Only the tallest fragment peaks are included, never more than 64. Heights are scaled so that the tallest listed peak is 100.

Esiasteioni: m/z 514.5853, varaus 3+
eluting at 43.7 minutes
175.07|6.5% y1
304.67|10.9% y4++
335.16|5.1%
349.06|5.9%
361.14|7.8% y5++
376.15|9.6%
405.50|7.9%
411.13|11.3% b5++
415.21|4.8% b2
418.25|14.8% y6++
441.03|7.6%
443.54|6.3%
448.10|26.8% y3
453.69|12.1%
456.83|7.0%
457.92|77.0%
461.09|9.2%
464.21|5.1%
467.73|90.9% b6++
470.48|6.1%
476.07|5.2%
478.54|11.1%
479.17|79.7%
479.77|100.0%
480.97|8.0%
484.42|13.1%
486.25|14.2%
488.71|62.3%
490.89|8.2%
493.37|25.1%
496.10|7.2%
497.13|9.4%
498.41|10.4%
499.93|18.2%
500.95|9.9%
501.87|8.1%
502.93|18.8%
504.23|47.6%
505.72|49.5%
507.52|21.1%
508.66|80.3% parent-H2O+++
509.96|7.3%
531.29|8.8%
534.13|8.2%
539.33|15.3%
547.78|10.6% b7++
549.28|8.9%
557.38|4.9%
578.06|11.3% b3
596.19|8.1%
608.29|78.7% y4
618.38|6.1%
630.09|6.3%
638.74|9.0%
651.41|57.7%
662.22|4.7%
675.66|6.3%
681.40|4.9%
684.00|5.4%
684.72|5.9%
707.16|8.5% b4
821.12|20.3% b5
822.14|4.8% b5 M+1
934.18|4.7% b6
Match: [TMT6plex]-QGYENLC[Carbamidomethyl]C[Carbamidomethyl]LR (high, 99%)
Modifications: a TMT 6/10/11-plex tag on the N-terminus, carbamidomethylation on C7 and carbamidomethylation on C8; Chemical formula: C61[13C]4H105N18[15N]O20S2; Error: +0.7 ppm; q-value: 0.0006; Protein match: Protein BUD31 homolog (Bud31, Q6PGH1); Organism: Mus musculus; Observed mass: 1540.734 Da

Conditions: The analysed material came from Mus musculus. Digestion was done with trypsin. Fragmentation | CID. Fragment masses are of low resolution, good to about 0.5 m/z.